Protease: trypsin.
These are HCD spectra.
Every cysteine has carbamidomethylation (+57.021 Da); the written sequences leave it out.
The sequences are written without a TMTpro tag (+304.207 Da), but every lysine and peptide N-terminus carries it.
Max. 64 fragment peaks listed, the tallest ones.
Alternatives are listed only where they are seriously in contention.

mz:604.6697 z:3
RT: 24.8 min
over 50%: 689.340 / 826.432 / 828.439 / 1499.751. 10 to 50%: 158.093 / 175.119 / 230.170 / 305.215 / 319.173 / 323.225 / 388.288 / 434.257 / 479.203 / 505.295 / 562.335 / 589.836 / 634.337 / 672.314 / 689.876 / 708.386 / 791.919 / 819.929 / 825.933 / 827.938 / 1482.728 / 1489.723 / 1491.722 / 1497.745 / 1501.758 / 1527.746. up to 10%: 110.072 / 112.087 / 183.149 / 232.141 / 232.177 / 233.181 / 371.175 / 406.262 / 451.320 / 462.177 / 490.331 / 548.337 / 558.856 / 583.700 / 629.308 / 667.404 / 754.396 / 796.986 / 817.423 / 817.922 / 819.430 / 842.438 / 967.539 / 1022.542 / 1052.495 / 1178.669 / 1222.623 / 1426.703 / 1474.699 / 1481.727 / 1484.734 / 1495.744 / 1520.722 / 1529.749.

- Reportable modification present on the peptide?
  Modifications to report: none.

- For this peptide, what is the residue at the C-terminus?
  Arginine, symbol R.

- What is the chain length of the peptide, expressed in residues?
  Number of residues: 11.

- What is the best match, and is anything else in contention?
  EAEGKPLCSGR
Assignment confidence: 99%

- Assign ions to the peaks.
  y6 = 689.340; b5 2+ = 562.335; y1 = 175.119; b1 = 434.257; intact tag = 305.215; y10 2+ = 689.876; y8 2+ = 589.836; b3 = 634.337; y6-NH3 = 672.314; y1-NH3 = 158.093; y3 = 319.173; b2 = 505.295; y4 = 479.203; immonium R-NH3 = 112.087; internal PLC = 371.175; b7 2+ = 667.404; y8 = 1178.669; y4-NH3 = 462.177; a1 = 406.262; y2 = 232.141

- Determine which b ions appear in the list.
  b1, b2, b3, b5 and b7.

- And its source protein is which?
  Integrin beta-5 (ITGB5, P18084, Homo sapiens), residues 515 to 525.

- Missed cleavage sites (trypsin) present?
  No missed cleavages.